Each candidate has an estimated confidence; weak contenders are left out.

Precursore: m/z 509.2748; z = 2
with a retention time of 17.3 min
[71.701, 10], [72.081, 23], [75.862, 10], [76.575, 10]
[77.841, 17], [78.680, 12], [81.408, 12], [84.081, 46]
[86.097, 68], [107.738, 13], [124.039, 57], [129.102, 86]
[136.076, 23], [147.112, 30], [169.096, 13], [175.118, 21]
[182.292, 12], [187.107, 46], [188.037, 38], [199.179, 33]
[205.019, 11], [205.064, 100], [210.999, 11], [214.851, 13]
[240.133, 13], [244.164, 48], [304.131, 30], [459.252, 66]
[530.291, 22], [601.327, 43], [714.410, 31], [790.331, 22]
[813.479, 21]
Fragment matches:
72.081	imm. V
84.081	imm. K-NH3
86.097	imm. L/I
129.102	y1-H2O
147.112	y1
169.096	int(AP)
205.064	b2
240.133	b3-CH4SO
304.131	b3
459.252	y5
530.291	y6
601.327	y7
714.410	y8
813.479	y9
Proposed peptide: GM(ox)VIAAPGSAK, 99%
Mods: oxidation on M2; Calculated monoisotopic mass: 1016.5325 Da; Precursor mass error: +2.5 ppm; Bond coverage: 6 of 10; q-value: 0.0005; From protein: Elongation factor Tu (ASPBRDRAFT_122169, A0A1L9UQ07); Position in protein: 333-343; Organism: Aspergillus brasiliensis; Observed mass: 1016.535 Da

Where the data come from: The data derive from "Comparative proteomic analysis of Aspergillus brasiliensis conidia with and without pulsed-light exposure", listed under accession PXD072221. This one is from Aspergillus brasiliensis CBS 101740. Experimental condition: strain: CBS 101740; material: conidia; treatment: pulsed light; dose: 1.24 J/cm2. Peptides were generated by digestion with trypsin. Instrument: Q Exactive HF.